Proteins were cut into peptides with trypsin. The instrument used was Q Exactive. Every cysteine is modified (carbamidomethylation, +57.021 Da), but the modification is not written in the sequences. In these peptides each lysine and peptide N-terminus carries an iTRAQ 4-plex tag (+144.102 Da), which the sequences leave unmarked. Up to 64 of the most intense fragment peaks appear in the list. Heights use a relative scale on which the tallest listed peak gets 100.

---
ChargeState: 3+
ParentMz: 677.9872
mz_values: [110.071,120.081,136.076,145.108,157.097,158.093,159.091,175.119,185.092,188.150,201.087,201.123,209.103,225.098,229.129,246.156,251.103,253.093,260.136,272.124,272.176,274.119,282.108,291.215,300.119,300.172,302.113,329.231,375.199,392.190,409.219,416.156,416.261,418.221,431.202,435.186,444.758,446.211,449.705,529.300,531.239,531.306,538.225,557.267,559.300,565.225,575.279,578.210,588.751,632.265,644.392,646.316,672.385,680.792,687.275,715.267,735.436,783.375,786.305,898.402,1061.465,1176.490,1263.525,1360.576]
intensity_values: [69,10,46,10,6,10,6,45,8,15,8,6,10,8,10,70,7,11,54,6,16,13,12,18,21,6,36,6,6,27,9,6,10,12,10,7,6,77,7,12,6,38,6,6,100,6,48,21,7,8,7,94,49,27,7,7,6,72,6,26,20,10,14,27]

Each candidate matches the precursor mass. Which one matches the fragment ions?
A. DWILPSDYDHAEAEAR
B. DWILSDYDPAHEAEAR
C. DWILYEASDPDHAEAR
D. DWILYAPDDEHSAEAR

DWILPSDYDHAEAEAR, labeled A. The matched b and y ions number 21 for A, 12 for B, 9 for C and 9 for D.

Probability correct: 99%
Peak identities: 175.119 -> y1; 246.156 -> y2; 375.199 -> y3; 575.279 -> y5; 646.316 -> y6; 783.375 -> y7; 392.190 -> y7^2+; 898.402 -> y8; 449.705 -> y8^2+; 1061.465 -> y9; 531.239 -> y9^2+; 1176.490 -> y10; 588.751 -> y10^2+; 1263.525 -> y11; 632.265 -> y11^2+; 1360.576 -> y12; 680.792 -> y12^2+; 260.136 -> b1; 446.211 -> b2; 559.300 -> b3; 672.385 -> b4; 158.093 -> y1-NH3; 229.129 -> y2-NH3; 557.267 -> y5-H2O; 418.221 -> a2; 531.306 -> a3; 644.392 -> a4; 157.097 -> int. PS-CO; 185.092 -> int. PS; 201.087 -> int. AE; 209.103 -> int. HA; 225.098 -> int. DH-CO; 253.093 -> int. DH; 272.124 -> int. AEA; 272.176 -> int. WI-CO; 282.108 -> int. PSD-H2O; 300.119 -> int. PSD; 300.172 -> int. WI; 416.156 -> int. YDH; 578.210 -> int. PSDYD; 715.267 -> int. PSDYDH; 110.071 -> imm(H); 136.076 -> imm(Y); 159.091 -> imm(W); 145.108 -> tag ion